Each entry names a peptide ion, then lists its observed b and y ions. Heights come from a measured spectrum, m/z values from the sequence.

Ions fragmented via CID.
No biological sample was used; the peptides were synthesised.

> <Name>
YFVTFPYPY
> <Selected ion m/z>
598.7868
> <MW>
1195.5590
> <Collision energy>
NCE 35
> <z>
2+
m/z | rel_int | assignment
182.081 | 100 | y1
279.134 | 590 | y2
311.139 | 130 | b2
410.207 | 70 | b3
442.197 | 70 | y3
511.255 | 300 | b4
539.250 | 1000 | y4
658.324 | 460 | b5
686.318 | 210 | y5
755.376 | 60 | b6
787.366 | 100 | y6
886.435 | 200 | y7
918.440 | 390 | b7
1015.492 | 120 | b8
1033.503 | 20 | y8

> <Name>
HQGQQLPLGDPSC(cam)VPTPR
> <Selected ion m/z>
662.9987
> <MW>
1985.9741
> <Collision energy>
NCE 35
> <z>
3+
m/z | rel_int | assignment
235.640 | 10 | y4^2+
272.172 | 80 | y2
290.135 | 20 | b5^2+
346.677 | 70 | b6^2+
365.189 | 20 | y6^2+
373.219 | 30 | y3
395.204 | 100 | b7^2+
451.746 | 170 | b8^2+
457.232 | 1000 | y8^2+
470.272 | 610 | y4
480.257 | 200 | b9^2+
514.745 | 190 | y9^2+
537.770 | 480 | b10^2+
543.256 | 100 | y10^2+
569.341 | 110 | y5
579.263 | 140 | b5
586.296 | 100 | b11^2+
599.798 | 40 | y11^2+
629.812 | 150 | b12^2+
648.324 | 910 | y12^2+
692.347 | 820 | b6
704.866 | 60 | y13^2+
709.828 | 150 | b13^2+
729.371 | 80 | y6
759.362 | 940 | b14^2+
768.896 | 40 | y14^2+
807.888 | 30 | b15^2+
816.403 | 80 | y7
832.925 | 10 | y15^2+
858.412 | 150 | b16^2+
861.436 | 20 | y16^2+
902.484 | 130 | b8
906.939 | 20 | b17^2+
913.456 | 650 | y8
959.506 | 100 | b9
1028.483 | 100 | y9
1074.533 | 470 | b10
1085.504 | 150 | y10
1198.589 | 20 | y11
1295.641 | 80 | y12
1517.717 | 10 | b14

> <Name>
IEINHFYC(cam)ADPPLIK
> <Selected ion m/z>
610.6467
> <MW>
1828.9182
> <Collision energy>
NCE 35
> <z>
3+
m/z | rel_int | assignment
243.134 | 130 | b2
284.197 | 40 | y5^2+
356.218 | 10 | b3
377.698 | 20 | b6^2+
457.244 | 80 | y8^2+
459.229 | 30 | b7^2+
470.261 | 40 | b4
538.776 | 170 | y9^2+
567.386 | 1000 | y5
574.763 | 140 | b9^2+
632.277 | 390 | b10^2+
680.803 | 30 | b11^2+
682.413 | 210 | y6
729.330 | 10 | b12^2+
737.861 | 110 | y12^2+
753.451 | 230 | y7
754.388 | 110 | b6
785.872 | 50 | b13^2+
794.403 | 960 | y13^2+
842.414 | 100 | b14^2+
858.924 | 200 | y14^2+
913.481 | 100 | y8
917.452 | 150 | b7
1076.544 | 10 | y9
1077.482 | 30 | b8
1148.519 | 20 | b9
1263.546 | 30 | b10

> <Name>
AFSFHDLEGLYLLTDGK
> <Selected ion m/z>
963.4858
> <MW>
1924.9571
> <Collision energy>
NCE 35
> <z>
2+
m/z | rel_int | assignment
306.145 | 30 | b3
319.161 | 100 | y3
420.209 | 380 | y4
453.213 | 10 | b4
474.217 | 10 | b8^2+
533.293 | 360 | y5
554.798 | 20 | y10^2+
559.269 | 20 | b10^2+
590.272 | 270 | b5
611.340 | 10 | y11^2+
640.801 | 30 | b11^2+
646.377 | 390 | y6
668.853 | 20 | y12^2+
697.343 | 30 | b12^2+
705.299 | 450 | b6
737.383 | 360 | y13^2+
804.409 | 40 | b14^2+
809.440 | 570 | y7
810.917 | 440 | y14^2+
818.383 | 420 | b7
854.433 | 280 | y15^2+
861.922 | 30 | b15^2+
890.433 | 10 | b16^2+
922.524 | 160 | y8
927.967 | 80 | y16^2+
947.426 | 530 | b8
979.546 | 880 | y9
1004.447 | 170 | b9
1108.589 | 710 | y10
1117.531 | 570 | b10
1221.672 | 640 | y11
1280.595 | 470 | b11
1336.699 | 1000 | y12
1393.679 | 420 | b12
1473.758 | 400 | y13
1506.763 | 380 | b13
1607.810 | 80 | b14
1620.827 | 30 | y14
1707.859 | 40 | y15
1722.837 | 230 | b15
1779.859 | 30 | b16

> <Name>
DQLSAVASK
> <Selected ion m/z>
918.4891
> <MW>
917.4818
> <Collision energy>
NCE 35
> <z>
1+
m/z | rel_int | assignment
305.182 | 230 | y3
357.177 | 170 | b3
404.250 | 410 | y4
444.209 | 120 | b4
475.287 | 270 | y5
515.246 | 250 | b5
562.320 | 440 | y6
614.314 | 580 | b6
675.404 | 360 | y7
685.352 | 490 | b7
772.384 | 310 | b8
803.462 | 1000 | y8

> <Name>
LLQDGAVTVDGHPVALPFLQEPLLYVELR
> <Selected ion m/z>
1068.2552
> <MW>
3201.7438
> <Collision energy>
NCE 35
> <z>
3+
m/z | rel_int | assignment
355.234 | 35 | b3
417.246 | 35 | y3
453.276 | 35 | y7^2+
470.261 | 53 | b4
501.803 | 35 | y8^2+
516.314 | 88 | y4
566.324 | 35 | y9^2+
598.320 | 70 | b6
603.809 | 35 | b12^2+
630.353 | 70 | y10^2+
652.336 | 53 | b13^2+
679.377 | 193 | y5
686.895 | 70 | y11^2+
697.388 | 88 | b7
701.870 | 35 | b14^2+
737.388 | 105 | b15^2+
760.430 | 70 | y12^2+
792.461 | 158 | y6
793.930 | 140 | b16^2+
798.436 | 88 | b8
808.956 | 772 | y13^2+
842.457 | 53 | b17^2+
865.498 | 211 | y14^2+
897.504 | 123 | b9
901.017 | 123 | y15^2+
905.545 | 88 | y7
915.991 | 123 | b18^2+
950.551 | 35 | y16^2+
972.533 | 526 | b19^2+
999.077 | 158 | y17^2+
1002.598 | 1000 | y8
1012.531 | 211 | b10
1036.562 | 228 | b20^2+
1096.117 | 140 | y19^2+
1101.084 | 281 | b21^2+
1131.641 | 404 | y9
1149.610 | 175 | b22^2+
1153.631 | 404 | y20^2+
1203.165 | 175 | y21^2+
1206.152 | 70 | b23^2+
1206.611 | 211 | b12
1253.689 | 877 | y22^2+
1259.699 | 491 | y10
1262.694 | 193 | b24^2+
1303.664 | 579 | b13
1338.742 | 175 | y24^2+
1367.252 | 246 | y25^2+
1372.783 | 140 | y11
1393.760 | 140 | b26^2+
1402.733 | 140 | b14
1424.766 | 298 | y26^2+
1458.281 | 53 | b27^2+
1473.770 | 140 | b15
1488.795 | 123 | y27^2+
1514.823 | 175 | b28^2+
1519.852 | 35 | y12
1545.337 | 35 | y28^2+
1586.854 | 421 | b16
1616.905 | 263 | y13
1729.989 | 35 | y14
1801.026 | 35 | y15
1830.975 | 18 | b18
1944.059 | 35 | b19

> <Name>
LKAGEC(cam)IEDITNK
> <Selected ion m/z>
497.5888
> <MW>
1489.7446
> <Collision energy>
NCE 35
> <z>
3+
m/z | rel_int | assignment
147.113 | 10 | y1
238.147 | 10 | y4^2+
242.186 | 220 | b2
261.156 | 90 | y2
295.661 | 40 | y5^2+
313.223 | 20 | b3
330.163 | 150 | b6^2+
360.182 | 80 | y6^2+
362.203 | 430 | y3
386.705 | 300 | b7^2+
416.724 | 100 | y7^2+
451.226 | 470 | b8^2+
475.287 | 200 | y4
508.740 | 130 | b9^2+
561.261 | 30 | y9^2+
565.282 | 80 | b10^2+
590.314 | 950 | y5
615.805 | 60 | b11^2+
625.290 | 600 | y11^2+
659.318 | 320 | b6
672.827 | 60 | b12^2+
689.338 | 120 | y12^2+
719.357 | 1000 | y6
772.402 | 210 | b7
832.441 | 90 | y7
901.445 | 50 | b8
1016.472 | 40 | b9